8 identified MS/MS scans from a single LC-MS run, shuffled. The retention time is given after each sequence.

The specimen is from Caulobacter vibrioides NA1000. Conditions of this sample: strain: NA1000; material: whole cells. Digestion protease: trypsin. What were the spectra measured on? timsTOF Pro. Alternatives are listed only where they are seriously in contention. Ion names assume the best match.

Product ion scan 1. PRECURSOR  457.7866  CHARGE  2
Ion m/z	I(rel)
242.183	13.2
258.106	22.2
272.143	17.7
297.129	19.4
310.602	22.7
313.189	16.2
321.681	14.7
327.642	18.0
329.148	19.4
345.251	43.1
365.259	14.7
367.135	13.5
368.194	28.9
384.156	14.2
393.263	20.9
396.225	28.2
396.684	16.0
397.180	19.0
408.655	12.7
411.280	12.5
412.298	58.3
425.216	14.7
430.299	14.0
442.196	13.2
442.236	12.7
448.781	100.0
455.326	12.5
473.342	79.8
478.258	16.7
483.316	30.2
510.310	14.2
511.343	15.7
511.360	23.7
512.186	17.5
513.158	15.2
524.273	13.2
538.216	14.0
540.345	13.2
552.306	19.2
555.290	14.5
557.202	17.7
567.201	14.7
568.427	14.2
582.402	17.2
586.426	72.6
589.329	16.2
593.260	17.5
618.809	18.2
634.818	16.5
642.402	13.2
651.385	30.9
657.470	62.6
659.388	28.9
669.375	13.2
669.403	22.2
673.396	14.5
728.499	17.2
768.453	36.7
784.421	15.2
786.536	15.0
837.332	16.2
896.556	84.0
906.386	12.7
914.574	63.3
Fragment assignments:
y3	345.251
y4	473.342
y5	586.426
y6	657.470
y7	728.499
y8++	393.263
b3	258.106
b4	329.148
b5	442.236
b7	669.403
b8	768.453
b6-H2O	552.306
b7-H2O	651.385
precursor-H2O++	448.781
What it could be:
- EGAAIKVVK, 99%
Recorded at 18.3 min

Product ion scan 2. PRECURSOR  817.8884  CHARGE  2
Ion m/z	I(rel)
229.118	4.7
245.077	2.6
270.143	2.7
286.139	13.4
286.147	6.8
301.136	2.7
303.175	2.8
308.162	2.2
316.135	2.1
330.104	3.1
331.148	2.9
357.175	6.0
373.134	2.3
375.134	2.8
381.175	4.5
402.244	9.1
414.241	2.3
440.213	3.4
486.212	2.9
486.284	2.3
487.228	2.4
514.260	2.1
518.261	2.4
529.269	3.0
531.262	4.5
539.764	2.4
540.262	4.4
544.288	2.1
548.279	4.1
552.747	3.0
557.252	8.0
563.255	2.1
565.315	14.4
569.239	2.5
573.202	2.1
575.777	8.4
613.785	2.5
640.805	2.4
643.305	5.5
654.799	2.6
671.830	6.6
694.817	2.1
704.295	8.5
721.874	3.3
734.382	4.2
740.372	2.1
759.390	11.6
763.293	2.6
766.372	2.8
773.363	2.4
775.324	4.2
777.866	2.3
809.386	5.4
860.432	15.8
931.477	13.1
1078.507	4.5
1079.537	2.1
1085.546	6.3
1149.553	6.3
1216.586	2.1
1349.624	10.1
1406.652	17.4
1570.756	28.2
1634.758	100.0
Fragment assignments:
y2	303.175
y3	402.244
y4	565.315
y6	759.390
y7	860.432
y8	931.477
y9	1078.507
y9++	539.764
y10	1149.553
y12	1349.624
y13	1406.652
b2	229.118
b3	286.139
b4	357.175
b5	486.212
b6	557.252
b7	704.295
b8	775.324
y2-NH3	286.147
y4-NH3	548.279
y10-CH4SO	1085.546
y13-H2O++	694.817
precursor-NH3++	809.386
precursor	1634.758
What it could be:
- DLGAEAM[Oxidation]ATGHYVQR, 99%
Recorded at 25.3 min

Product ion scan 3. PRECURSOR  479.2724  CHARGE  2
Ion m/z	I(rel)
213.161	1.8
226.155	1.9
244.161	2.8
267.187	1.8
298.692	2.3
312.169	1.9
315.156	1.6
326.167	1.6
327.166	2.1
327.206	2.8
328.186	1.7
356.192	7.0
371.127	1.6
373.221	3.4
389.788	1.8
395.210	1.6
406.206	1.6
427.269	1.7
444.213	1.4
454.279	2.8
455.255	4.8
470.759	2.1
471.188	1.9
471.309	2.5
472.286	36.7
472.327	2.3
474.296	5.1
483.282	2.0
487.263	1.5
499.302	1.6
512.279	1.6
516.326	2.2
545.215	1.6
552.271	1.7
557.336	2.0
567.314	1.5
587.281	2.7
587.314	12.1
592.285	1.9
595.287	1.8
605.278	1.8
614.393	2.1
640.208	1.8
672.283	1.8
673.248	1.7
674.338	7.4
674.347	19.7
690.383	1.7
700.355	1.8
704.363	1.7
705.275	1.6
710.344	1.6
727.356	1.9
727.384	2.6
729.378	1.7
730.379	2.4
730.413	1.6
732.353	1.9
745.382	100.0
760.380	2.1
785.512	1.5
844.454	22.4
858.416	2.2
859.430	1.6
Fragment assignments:
y3	373.221
y4	472.286
y5	587.314
y6	674.347
y7	745.382
y8	844.454
b2	213.161
y3-NH3	356.192
y4-H2O	454.279
y4-NH3	455.255
y7-H2O	727.384
b6-H2O	567.314
precursor-NH3++	470.759
What it could be:
- IVASDVPTR, 99%
Recorded at 20.8 min

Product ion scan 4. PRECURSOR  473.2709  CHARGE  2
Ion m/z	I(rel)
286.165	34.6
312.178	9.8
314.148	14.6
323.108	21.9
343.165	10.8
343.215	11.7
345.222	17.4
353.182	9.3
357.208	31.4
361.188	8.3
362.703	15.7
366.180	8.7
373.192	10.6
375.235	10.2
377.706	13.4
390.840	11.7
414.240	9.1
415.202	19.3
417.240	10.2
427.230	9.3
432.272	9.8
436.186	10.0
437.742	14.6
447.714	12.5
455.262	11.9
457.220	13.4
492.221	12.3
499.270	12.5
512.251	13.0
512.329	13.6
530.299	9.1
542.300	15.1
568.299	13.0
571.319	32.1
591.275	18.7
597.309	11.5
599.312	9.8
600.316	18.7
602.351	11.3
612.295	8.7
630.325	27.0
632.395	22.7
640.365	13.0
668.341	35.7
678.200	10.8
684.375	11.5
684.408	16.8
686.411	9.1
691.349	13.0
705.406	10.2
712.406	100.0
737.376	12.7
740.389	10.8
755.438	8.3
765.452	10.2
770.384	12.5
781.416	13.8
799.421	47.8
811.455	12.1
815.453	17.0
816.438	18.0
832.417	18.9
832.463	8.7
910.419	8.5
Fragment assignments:
y7	832.463
b5	599.312
b6	712.406
b7	799.421
b7-H2O	781.416
a5	571.319
a6	684.408
What it could be:
- IEREALSK, 95%
Recorded at 13.7 min

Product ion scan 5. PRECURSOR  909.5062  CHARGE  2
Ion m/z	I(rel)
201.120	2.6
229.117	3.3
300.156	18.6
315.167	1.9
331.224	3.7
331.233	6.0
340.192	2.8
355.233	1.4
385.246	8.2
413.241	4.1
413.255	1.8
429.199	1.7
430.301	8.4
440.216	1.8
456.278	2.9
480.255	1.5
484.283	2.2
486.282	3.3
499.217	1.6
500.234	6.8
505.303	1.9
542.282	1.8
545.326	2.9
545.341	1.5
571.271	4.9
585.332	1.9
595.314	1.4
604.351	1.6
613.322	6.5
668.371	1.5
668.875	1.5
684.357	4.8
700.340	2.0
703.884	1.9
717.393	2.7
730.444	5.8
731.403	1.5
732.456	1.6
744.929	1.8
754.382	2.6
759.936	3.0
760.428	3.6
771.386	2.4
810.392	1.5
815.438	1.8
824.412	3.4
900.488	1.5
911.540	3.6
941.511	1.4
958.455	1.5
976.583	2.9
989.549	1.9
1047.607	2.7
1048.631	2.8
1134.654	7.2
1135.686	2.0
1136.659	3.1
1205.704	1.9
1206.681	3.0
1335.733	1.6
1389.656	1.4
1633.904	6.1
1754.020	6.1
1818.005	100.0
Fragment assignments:
y3	331.233
y4	430.301
y5	545.326
y7	730.444
y9	976.583
y10	1047.607
y11	1134.654
y12	1205.704
y15++	759.936
y16	1633.904
b3	300.156
b4	413.241
b5	484.283
b6	613.322
b7	684.357
b8	771.386
b10	941.511
b6-H2O	595.314
b9-H2O	824.412
a4	385.246
precursor-H2O++	900.488
precursor	1818.005
internal DIAE	429.199
What it could be:
- ALDIAEASAVFGKDVALK, 99%
Recorded at 41.5 min

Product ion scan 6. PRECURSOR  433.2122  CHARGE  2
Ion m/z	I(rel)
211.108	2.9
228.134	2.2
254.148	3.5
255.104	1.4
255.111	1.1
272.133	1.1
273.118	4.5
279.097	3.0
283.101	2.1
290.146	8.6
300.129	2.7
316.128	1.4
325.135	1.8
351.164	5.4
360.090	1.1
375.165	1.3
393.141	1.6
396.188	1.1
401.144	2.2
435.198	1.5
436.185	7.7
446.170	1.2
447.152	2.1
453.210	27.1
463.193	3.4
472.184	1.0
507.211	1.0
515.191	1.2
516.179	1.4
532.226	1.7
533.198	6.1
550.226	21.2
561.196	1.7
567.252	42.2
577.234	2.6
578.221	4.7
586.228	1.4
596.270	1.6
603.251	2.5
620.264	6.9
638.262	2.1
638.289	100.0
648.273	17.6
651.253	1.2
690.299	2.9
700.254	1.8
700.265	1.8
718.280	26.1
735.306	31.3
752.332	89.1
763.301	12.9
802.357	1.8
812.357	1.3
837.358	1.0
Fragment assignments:
y2	290.146
y3	453.210
y4	567.252
y5	638.289
y6	752.332
b2	228.134
y2-H2O	272.133
y2-NH3	273.118
y3-H2O	435.198
y3-NH3	436.185
y4-NH3	550.226
y6-NH3	735.306
b2-NH3	211.108
b4-NH3	396.188
internal YD	279.097
internal NAN	300.129
internal NYD	393.141
internal NANY	463.193
What it could be:
- LNANYDR, 99%
Recorded at 15.4 min

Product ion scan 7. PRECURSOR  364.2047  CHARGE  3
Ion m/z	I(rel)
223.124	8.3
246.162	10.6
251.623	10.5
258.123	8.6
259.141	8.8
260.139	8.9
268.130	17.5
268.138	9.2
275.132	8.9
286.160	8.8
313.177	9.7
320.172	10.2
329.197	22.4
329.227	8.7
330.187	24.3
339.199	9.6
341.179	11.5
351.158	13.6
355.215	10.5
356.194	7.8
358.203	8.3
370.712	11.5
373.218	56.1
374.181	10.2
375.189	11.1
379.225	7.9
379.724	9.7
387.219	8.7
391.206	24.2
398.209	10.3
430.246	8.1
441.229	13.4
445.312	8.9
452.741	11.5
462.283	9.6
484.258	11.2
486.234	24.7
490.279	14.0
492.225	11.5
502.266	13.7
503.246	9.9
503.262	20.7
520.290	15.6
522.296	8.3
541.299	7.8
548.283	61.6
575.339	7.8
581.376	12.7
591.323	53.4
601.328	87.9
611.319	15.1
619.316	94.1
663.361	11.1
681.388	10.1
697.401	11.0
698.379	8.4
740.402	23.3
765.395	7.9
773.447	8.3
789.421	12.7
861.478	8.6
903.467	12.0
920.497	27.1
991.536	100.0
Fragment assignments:
y3	373.218
y4	502.266
y5	601.328
y6++	379.225
y7	920.497
y8	991.536
b4	490.279
y2-NH3	259.141
y3-H2O	355.215
y3-NH3	356.194
y4-H2O	484.258
y6-NH3	740.402
y6-NH3++	370.712
y7-NH3	903.467
a4	462.283
precursor-H2O+++	358.203
internal YRVE	548.283
What it could be:
- VAYRVEPTR, 99%
Recorded at 17.8 min

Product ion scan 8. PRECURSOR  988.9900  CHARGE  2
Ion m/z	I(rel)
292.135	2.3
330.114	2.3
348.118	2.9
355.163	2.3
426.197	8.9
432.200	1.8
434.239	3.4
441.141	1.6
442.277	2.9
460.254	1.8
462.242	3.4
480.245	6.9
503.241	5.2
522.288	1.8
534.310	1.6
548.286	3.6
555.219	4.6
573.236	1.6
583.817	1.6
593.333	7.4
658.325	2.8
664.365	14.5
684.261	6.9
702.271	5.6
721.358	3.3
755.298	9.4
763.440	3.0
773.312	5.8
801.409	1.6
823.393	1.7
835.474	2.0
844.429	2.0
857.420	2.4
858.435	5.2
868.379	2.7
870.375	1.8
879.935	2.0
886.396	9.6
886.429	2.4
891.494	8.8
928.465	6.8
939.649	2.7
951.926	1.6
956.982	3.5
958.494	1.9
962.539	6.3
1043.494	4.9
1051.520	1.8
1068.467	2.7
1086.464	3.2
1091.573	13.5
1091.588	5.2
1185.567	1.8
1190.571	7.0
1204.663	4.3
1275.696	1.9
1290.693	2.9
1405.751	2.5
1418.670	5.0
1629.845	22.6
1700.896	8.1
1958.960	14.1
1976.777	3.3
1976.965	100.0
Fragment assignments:
y4	480.245
y5	593.333
y6	664.365
y7	763.440
y9	891.494
y10	962.539
y11	1091.573
y12	1204.663
y13	1275.696
y16	1629.845
y17	1700.896
b3	348.118
b5	573.236
b6	702.271
b7	773.312
b8	886.396
b10	1086.464
y4-H2O	462.242
b3-H2O	330.114
b5-H2O	555.219
b6-H2O	684.261
b7-H2O	755.298
b8-H2O	868.379
b10-H2O	1068.467
precursor-CH4SO++	956.982
precursor	1976.965
internal PQE	355.163
internal APQE	426.197
What it could be:
- EM[Oxidation]APQEAIEAGAVALFGEK, 99%
Recorded at 44.4 min